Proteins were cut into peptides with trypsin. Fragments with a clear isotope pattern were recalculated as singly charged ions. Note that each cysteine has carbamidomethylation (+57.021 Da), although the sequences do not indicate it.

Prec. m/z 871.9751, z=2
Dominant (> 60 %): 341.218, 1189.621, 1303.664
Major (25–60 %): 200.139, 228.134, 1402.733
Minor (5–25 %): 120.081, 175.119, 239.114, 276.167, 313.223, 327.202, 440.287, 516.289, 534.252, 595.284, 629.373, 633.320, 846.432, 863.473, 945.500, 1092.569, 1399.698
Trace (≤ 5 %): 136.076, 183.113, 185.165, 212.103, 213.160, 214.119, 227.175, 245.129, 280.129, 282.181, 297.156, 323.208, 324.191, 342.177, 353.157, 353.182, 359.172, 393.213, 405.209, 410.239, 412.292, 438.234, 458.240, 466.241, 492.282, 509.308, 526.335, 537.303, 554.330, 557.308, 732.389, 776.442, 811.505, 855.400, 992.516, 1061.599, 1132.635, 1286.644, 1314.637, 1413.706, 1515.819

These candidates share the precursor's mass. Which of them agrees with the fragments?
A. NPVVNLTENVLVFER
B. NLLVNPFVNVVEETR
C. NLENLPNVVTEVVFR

Option B. Matched ions (b and y): 3 for A, 17 for B and 3 for C.

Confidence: very high, 99%
Identified fragments: y1 = 175.119, y2 = 276.167, y3 = 405.209, y4 = 534.252, y5 = 633.320, y6 = 732.389, y7 = 846.432, y8 = 945.500, y9 = 1092.569, y10 = 1189.621, y11 = 1303.664, y12 = 1402.733, y13 = 1515.819, b2 = 228.134, b3 = 341.218, b4 = 440.287, b5 = 554.330, y11-NH3 = 1286.644, b3-H2O = 323.208, b3-NH3 = 324.191, b5-NH3 = 537.303, a2 = 200.139, a3 = 313.223, a4 = 412.292, a5 = 526.335, internal LV-CO = 185.165, internal NP = 212.103, internal LV = 213.160, internal VN = 214.119, internal LL = 227.175, internal PF = 245.129, internal LVN = 327.202, internal NPF = 359.172, internal VNPF = 458.240, internal PFVNV = 557.308, immonium F = 120.081